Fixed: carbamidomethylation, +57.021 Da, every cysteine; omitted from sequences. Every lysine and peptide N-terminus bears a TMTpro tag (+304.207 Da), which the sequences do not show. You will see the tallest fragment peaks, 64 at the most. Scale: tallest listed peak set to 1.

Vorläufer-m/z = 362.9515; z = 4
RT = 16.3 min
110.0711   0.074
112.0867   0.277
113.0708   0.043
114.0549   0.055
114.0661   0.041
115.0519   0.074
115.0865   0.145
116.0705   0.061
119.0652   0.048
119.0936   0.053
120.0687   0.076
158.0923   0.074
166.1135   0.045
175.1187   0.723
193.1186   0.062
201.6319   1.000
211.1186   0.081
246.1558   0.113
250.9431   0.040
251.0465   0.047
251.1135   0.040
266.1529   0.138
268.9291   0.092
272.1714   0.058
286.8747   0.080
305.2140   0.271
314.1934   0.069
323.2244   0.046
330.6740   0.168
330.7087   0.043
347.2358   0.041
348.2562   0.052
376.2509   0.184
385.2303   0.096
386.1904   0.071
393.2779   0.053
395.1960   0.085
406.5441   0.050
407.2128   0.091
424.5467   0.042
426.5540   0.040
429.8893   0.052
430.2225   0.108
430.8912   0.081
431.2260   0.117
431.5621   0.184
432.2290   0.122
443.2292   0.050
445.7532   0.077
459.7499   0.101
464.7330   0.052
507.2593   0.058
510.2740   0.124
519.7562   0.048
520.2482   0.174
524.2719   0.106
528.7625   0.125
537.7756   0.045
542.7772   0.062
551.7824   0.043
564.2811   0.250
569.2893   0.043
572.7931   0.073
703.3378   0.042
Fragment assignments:
| m/z | ion |
|---|---|
| 112.0867 | imm(R-NH3) |
| 158.0923 | y1-NH3 |
| 166.1135 | y2++ |
| 175.1187 | y1 |
| 193.1186 | y3-NH3++ |
| 201.6319 | y3++ |
| 266.1529 | y4++ |
| 305.2140 | whole tag |
| 314.1934 | y2-NH3 |
| 330.6740 | y5++ |
| 330.7087 | b3++ |
| 348.2562 | a1 |
| 376.2509 | b1 |
| 385.2303 | y3-NH3 |
| 386.1904 | y6-H2O++ |
| 395.1960 | y6++ |
| 459.7499 | b5++ |
| 464.7330 | y7-NH3++ |
| 524.2719 | b6++ |
| 528.7625 | y8-NH3++ |
Peptide call: AQREEEARR
Estimated probability: 0.99
PTMs: only the fixed ones
Calculated mass: 1447.7816 Da
Precursor mass error: -3.3 ppm
Matched intensity: 53%
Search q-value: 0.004
Neutral mass: 1447.777 Da
Order taken from the database: Q2-R3

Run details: Sample from Homo sapiens. Enzymatic digestion was performed using trypsin. For these measurements the instrument was Orbitrap Exploris 480 and fragmentation was done by HCD.